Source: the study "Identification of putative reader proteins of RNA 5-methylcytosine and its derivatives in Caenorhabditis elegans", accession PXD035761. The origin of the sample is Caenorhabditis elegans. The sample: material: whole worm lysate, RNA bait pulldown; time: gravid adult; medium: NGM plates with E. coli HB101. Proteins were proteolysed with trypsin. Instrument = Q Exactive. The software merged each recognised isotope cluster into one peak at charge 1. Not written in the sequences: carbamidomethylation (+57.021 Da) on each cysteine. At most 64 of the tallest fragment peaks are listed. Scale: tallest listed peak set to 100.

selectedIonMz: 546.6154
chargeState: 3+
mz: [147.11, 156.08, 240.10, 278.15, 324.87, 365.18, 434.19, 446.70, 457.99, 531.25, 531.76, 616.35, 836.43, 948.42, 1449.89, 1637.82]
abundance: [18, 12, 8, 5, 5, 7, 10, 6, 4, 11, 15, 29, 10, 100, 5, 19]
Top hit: (pyro)-QALERDHDIVLSMK (confidence 0.90)
Molecular formula: C70H116N20O23S | Explained intensity: 61% | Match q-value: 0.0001 | Protein: Fatty acid synthase (fasn-1, P91871) | Protein positions: 2256-2269 | Residues the ladder does not order: Q1-D8, V10-L11
Peak annotations: 147.11 -> y1, 278.15 -> y2, 365.18 -> y3, 948.42 -> b8, 531.25 -> b9^2+, 1637.82 -> p